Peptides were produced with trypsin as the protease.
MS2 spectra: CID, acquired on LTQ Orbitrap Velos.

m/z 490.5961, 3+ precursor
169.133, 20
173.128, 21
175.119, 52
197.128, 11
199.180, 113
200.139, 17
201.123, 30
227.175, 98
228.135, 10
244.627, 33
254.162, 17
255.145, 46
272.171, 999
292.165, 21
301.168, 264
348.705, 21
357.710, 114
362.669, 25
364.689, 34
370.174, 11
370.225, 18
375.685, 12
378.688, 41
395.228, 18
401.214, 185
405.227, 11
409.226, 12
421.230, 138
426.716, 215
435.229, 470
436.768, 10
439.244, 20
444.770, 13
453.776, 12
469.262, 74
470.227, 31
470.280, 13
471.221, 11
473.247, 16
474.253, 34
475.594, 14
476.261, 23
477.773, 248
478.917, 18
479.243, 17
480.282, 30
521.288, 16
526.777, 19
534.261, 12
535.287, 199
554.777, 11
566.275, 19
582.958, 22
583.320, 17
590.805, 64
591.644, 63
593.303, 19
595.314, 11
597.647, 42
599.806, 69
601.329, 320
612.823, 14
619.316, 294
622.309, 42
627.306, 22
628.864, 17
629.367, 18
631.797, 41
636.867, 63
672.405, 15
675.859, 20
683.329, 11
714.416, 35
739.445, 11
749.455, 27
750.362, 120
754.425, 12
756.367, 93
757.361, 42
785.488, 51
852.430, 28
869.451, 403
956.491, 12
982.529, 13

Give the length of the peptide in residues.
It contains 12 residues.

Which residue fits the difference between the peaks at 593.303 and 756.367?
The step is 163.064; tyrosine (Y) has residue mass 163.063 and matches it.

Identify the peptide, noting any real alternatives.
NIHDIYLISEPR
Assignment confidence: 0.99
Other contenders: none found

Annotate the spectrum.
175.119 y1 +R, 272.171 y2 +P, 401.214 y3 +E, 244.627 y4++ +S, 601.329 y5 +I, 301.168 y5++, 714.416 y6 +L, 357.710 y6++, 439.244 y7++ +Y, 228.135 b2 +NI, 593.303 b5 +HDI, 756.367 b6 +Y, 378.688 b6++, 869.451 b7 +L, 435.229 b7++, 982.529 b8 +I, 535.287 b9++ +S, 599.806 b10++ +E, 254.162 y2-H2O, 255.145 y2-NH3, 471.221 y4-NH3, 583.320 y5-H2O, 292.165 y5-H2O++, 348.705 y6-H2O++, 612.823 y10-H2O++, 370.174 b6-NH3++, 852.430 b7-NH3, 426.716 b7-NH3++, 526.777 b9-NH3++, 590.805 b10-H2O++, 200.139 a2, 173.128 internal IS-CO, 199.180 internal LI-CO, 201.123 internal IS, 227.175 internal LI

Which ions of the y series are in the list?
y1, y2, y3, y4, y5, y6 and y7.